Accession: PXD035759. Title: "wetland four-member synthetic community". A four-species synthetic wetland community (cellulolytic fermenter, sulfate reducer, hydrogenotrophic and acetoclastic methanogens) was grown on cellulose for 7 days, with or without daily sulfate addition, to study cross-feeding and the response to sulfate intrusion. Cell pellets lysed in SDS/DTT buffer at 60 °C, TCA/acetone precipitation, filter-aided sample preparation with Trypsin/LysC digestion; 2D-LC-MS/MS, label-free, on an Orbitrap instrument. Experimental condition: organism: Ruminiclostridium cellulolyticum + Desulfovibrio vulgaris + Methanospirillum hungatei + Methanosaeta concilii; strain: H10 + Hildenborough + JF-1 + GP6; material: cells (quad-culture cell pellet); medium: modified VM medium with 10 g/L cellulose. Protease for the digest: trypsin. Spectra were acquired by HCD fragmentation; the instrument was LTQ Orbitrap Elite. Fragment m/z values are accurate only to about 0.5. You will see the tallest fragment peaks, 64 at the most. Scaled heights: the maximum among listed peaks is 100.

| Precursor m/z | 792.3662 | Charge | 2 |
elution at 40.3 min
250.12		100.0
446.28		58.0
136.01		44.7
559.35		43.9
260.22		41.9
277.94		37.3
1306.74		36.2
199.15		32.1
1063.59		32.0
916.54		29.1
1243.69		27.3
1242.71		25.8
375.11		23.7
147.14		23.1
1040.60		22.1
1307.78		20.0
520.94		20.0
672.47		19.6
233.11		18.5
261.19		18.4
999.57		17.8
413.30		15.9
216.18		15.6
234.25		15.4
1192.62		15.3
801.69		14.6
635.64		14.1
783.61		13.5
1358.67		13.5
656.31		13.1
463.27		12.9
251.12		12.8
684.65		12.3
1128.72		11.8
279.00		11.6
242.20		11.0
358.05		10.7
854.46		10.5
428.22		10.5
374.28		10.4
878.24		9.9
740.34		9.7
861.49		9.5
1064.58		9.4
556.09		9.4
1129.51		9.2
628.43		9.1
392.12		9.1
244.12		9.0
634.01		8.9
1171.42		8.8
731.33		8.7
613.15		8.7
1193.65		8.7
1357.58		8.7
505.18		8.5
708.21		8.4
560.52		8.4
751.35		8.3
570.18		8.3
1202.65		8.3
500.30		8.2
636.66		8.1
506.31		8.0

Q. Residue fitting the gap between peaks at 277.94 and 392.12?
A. A difference of 114.18 is observed; it matches asparagine (N), residue mass 114.04.

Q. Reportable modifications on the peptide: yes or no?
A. Yes (oxidation on M5).

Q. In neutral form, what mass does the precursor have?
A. The neutral mass is 1582.718 Da, from (m/z − 1.00728) × 2.

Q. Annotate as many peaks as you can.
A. 147.14 = y1 +K, 260.22 = y2 +L, 446.28 = y4 +GE, 559.35 = y5 +L, 672.47 = y6 +L, 916.54 = y8 +DE, 1063.59 = y9 +M[+15.9949], 1192.62 = y10 +E, 1306.74 = y11 +N, 277.94 = b2 +NY, 392.12 = b3 +N, 242.20 = y2-H2O, 375.11 = b3-NH3, 250.12 = a2, 783.61 = p-H2O²⁺, 136.01 = Imm-Y, 560.52 = y5 iso1, 1064.58 = y9 iso1, 1193.65 = y10 iso1, 1307.78 = y11 iso1

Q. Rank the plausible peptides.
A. NYNEM[+15.9949]DELLGELK (very high)

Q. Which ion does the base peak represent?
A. m/z 250.12 is labelled a2, which refers to the first 2 residues (NY), charge 1+, minus CO.

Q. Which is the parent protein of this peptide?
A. PHP domain protein (Ccel_0818, B8I8G3, Ruminiclostridium cellulolyticum), residues 198 to 210.